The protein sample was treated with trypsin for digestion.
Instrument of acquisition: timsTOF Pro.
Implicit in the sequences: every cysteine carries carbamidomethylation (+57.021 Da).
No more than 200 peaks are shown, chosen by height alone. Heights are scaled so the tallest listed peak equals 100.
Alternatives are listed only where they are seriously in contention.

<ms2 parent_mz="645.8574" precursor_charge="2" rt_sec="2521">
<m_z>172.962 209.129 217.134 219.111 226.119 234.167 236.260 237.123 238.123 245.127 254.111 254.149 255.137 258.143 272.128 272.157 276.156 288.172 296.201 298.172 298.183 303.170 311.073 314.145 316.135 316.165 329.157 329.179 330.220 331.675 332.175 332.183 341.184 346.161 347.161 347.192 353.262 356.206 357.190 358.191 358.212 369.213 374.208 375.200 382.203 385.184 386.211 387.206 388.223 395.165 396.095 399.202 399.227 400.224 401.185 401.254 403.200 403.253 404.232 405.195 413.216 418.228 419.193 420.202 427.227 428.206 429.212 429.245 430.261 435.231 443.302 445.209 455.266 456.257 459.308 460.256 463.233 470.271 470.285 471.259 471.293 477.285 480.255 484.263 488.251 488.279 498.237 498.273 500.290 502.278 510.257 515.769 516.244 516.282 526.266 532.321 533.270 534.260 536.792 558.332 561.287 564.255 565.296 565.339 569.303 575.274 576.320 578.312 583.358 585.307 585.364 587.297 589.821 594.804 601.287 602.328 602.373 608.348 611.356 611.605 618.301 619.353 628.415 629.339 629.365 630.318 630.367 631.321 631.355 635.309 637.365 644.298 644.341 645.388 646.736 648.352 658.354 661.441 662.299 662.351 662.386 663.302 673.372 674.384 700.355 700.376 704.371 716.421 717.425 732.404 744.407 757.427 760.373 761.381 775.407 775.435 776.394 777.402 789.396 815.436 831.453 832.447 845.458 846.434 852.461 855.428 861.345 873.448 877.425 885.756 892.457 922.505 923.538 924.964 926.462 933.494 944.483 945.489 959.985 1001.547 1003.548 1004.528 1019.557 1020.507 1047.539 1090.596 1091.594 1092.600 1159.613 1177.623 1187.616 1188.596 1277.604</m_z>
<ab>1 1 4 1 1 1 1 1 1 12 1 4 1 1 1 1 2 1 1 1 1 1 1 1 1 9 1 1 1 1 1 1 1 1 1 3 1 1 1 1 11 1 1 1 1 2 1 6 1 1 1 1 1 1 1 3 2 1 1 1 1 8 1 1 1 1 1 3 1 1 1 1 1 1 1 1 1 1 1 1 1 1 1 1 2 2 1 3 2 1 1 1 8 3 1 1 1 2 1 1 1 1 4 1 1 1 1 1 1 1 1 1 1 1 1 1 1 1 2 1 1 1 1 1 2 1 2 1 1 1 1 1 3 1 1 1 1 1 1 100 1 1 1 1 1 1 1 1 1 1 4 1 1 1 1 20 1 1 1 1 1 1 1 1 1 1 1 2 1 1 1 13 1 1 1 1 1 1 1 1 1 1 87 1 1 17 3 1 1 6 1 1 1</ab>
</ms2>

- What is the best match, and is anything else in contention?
  ISAPFIPFAAEK
Reliability: 99%
Next best: n/a

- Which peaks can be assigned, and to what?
  int(PF-CO) at 217.134; int(FA) at 219.111; int(PF) at 245.127; b3-H2O at 254.149; y2-H2O at 258.143; y2 at 276.156; int(APF) at 316.165; y3-H2O at 329.179; y6 2+ at 331.675; y3 at 347.192; int(PFI) at 358.212; b4 at 369.213; int(PFAA) at 387.206; y7 2+ at 388.223; int(SAPF) at 403.200; y4 at 418.228; int(FAAE) at 419.193; int(PFIP) at 455.266; b5-H2O at 498.273; int(PFAAE) at 516.244; b5 at 516.282; y10-H2O 2+ at 536.792; y5 at 565.296; b6-H2O at 611.356; b6 at 629.365; b6 iso1 at 630.367; y6 at 662.351; int(PFIPFA) at 673.372; y7-H2O at 757.427; y7 at 775.435; y8 at 922.505; y9-H2O at 1001.547; y9 at 1019.557; y10 at 1090.596; y10 iso1 at 1091.594; y10 iso2 at 1092.600; y11-H2O at 1159.613; y11 at 1177.623

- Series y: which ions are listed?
  y2, y3, y4, y5, y6, y7, y8, y9, y10 and y11.